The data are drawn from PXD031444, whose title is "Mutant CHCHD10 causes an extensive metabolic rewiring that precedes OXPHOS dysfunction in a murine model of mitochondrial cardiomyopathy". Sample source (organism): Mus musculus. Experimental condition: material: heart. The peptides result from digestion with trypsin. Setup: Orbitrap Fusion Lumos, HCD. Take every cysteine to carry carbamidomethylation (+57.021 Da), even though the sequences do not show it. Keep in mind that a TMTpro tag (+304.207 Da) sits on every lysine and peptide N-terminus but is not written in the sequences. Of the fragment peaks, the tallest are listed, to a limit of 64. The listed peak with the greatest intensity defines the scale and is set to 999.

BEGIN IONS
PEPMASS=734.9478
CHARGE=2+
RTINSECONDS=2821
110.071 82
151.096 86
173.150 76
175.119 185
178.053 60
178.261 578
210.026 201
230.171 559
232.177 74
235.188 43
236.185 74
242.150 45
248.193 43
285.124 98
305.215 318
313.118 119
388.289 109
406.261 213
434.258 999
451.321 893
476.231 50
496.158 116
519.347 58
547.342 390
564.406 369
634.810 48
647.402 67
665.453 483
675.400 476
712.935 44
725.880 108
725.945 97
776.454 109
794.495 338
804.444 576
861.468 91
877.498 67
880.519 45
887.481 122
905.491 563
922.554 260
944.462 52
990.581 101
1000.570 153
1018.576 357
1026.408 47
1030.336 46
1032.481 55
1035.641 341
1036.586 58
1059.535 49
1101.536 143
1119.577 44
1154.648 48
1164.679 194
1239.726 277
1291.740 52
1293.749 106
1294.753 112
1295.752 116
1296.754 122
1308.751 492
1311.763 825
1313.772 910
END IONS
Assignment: ELQETLK - about even; alternatively ELQETIK - about even
Measured neutral mass: 1467.881 Da
Assignments, taking the likeliest candidate: y_1 451.321; y_2 564.406; y_3 665.453; y_4 794.495; y_5 922.554; y_6 1035.641; b_1 434.258; b_2 547.342; b_3 675.400; b_4 804.444; b_5 905.491; b_6 1018.576; b_5-H2O 887.481; b_6-H2O 1000.570; a_1 406.261; a_2 519.347; a_3 647.402; a_4 776.454; a_5 877.498; a_6 990.581; p-H2O^2+ 725.945; LQ internal 242.150; whole tag 305.215